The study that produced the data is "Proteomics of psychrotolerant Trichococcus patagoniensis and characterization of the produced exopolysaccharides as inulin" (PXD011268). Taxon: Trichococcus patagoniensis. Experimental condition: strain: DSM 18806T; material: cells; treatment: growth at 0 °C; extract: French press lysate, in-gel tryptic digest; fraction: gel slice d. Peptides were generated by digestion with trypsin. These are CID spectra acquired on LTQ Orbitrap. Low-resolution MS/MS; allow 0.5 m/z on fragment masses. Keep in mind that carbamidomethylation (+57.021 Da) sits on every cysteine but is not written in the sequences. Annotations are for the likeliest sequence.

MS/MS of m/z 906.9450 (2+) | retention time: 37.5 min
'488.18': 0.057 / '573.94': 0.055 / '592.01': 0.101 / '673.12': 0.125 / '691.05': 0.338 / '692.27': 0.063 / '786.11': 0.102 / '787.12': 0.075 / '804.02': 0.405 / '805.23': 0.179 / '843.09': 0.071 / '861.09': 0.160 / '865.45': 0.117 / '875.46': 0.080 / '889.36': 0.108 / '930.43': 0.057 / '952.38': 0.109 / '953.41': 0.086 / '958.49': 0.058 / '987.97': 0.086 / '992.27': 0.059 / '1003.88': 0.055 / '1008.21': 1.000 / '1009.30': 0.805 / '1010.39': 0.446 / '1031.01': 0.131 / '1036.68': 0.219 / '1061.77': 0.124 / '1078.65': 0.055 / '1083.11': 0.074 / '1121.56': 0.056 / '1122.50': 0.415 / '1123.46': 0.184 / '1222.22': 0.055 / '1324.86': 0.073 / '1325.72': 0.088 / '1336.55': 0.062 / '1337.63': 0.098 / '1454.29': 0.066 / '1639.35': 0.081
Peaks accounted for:
* 488.18 = y4
* 865.45 = y7
* 952.38 = y8
* 1009.30 = y9
* 1122.50 = y10
* 1336.55 = y12
* 592.01 = b5
* 691.05 = b6
* 804.02 = b7
* 861.09 = b8
* 1454.29 = b13
* 992.27 = y9-NH3
* 573.94 = b5-H2O
* 673.12 = b6-H2O
* 786.11 = b7-H2O
* 843.09 = b8-H2O
* 930.43 = b9-H2O
* 1010.39 = y9 M+1
* 1123.46 = y10 M+1
Suggested sequence: TEM(ox)VDVLGSDYVELAR
Reliability: very high, 99%
Lower-ranked matches: none close
Mods: oxidation on M3
Chemical formula: C77H125N19O29S
Precursor error: +7.9 ppm
Explained intensity: 57%
Source protein: Oligopeptide transport system permease protein (C8U37_10835, A0A2T5IKW4)
Position in protein: 197-212
Species: Trichococcus patagoniensis
Residues the ladder does not order: T1-V4, D10-V12, L14-R16